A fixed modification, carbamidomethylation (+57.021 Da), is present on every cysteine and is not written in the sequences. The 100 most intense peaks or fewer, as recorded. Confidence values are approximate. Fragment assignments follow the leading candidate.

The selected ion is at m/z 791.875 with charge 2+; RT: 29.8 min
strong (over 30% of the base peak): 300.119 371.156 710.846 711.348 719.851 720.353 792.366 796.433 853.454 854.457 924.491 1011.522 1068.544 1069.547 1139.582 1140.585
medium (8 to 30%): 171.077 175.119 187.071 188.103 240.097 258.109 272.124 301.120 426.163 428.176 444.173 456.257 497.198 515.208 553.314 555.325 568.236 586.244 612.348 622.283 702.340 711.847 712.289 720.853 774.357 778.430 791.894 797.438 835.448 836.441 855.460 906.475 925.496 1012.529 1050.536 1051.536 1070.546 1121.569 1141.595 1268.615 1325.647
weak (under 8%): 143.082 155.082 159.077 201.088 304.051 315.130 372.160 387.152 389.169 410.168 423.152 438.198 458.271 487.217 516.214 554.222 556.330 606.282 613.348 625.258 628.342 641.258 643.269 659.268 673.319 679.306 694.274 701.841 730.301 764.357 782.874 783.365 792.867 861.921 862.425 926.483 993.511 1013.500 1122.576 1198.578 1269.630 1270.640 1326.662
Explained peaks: y1 175.119; y4 458.271; y5 555.325; y6 612.348; y8 796.433; y9 853.454; y10 924.491; y11 1011.522; y12 1068.544; y13 1139.582; y14 1268.615; y15 1325.647; y16^2 719.851; b3 258.109; b4 315.130; b5 444.173; b6 515.208; b8 659.268; b9 730.301; y11-H2O 993.511; y12-H2O 1050.536; y13-H2O 1121.569; y16-H2O^2 710.846; b3-H2O 240.097; b5-H2O 426.163; b6-H2O 497.198; b7-H2O 554.222; b8-H2O 641.258; b9-H2O 712.289; a6 487.217; precursor-H2O^2 782.874; precursor-NH3^2 783.365; int P[Oxidation]G-CO 143.082; int GP 155.082; int SA 159.077; int P[Oxidation]G 171.077; int GE 187.071; int SP[Oxidation] 201.088; int P[Oxidation]GE 300.119; int P[Oxidation]GEA 371.156; int SP[Oxidation]GE 387.152; int P[Oxidation]GEAG 428.176; int P[Oxidation]GE 13C 301.120; int P[Oxidation]GEA 13C 372.160; b6 13C 516.214; y5 13C 556.330; y6 13C 613.348; y16-H2O^2 13C 711.348; y16-H2O^2 13C2 711.847; y16^2 13C 720.353; y16^2 13C2 720.853; y8 13C 797.438; y9 13C 854.457; y9 13C2 855.460; y10 13C 925.496; y11 13C 1012.529; y12-H2O 13C 1051.536; y12 13C 1069.547; y12 13C2 1070.546; y13-H2O 13C 1122.576; y13 13C 1140.585; y13 13C2 1141.595
Best candidate: GSP[Oxidation]GEAGSAGP[Oxidation]AGPP[Oxidation]GLR
Estimated confidence: favoured, 75%
Other possibilities: -
Measured neutral mass: 1581.735 Da

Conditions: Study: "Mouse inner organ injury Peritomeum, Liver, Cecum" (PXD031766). The sample is from Mus musculus. Sample conditions: strain: C57BL/6J; genotype: wild type; material: peritoneum; site: original labeled patch; treatment: surface matrix labeling with NHS-biotin and distant injury; time: 24 hours post injury; extract: streptavidin pulldown of biotin-labeled matrix. Proteins were digested with trypsin. Measured on Q Exactive HF (HCD).